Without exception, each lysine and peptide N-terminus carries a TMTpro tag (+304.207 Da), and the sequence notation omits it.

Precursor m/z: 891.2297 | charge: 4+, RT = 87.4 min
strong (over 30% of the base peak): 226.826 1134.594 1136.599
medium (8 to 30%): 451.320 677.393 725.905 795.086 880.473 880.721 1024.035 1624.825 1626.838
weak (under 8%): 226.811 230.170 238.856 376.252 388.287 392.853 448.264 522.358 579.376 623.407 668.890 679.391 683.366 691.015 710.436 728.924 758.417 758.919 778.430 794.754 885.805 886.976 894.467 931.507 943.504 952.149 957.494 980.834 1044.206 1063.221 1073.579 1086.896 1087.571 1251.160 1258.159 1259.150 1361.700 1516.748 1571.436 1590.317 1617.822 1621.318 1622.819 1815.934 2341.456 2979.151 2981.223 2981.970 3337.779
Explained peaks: y(1) +K = 451.320, y(2) +A = 522.358, y(3) +T = 623.407, y(4) +S = 710.436, y(13)^2 = 758.417, y(17)^2 = 943.504, y(21)^3 = 794.754, b(1) +A = 376.252, b(4) +GYS = 683.366, b(10)^2 = 668.890, b(11)^2 +N = 725.905, b(17)^2 = 1024.035, b(18)^2 +V = 1073.579, y(8)-NH3 = 1087.571, b(5)-H2O = 778.430, parent-NH3^4 = 886.976, y(13)^2 isotope = 758.919
Best hit: AGYSLVVADRNPEAIADVIAAGAETASTAK and a sodium ion in place of a proton (+21.982 Da), position not fixed by the fragments (0.40); other (0.60)

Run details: The proteins were cleaved with trypsin. Acquisition instrument: Orbitrap Fusion Lumos.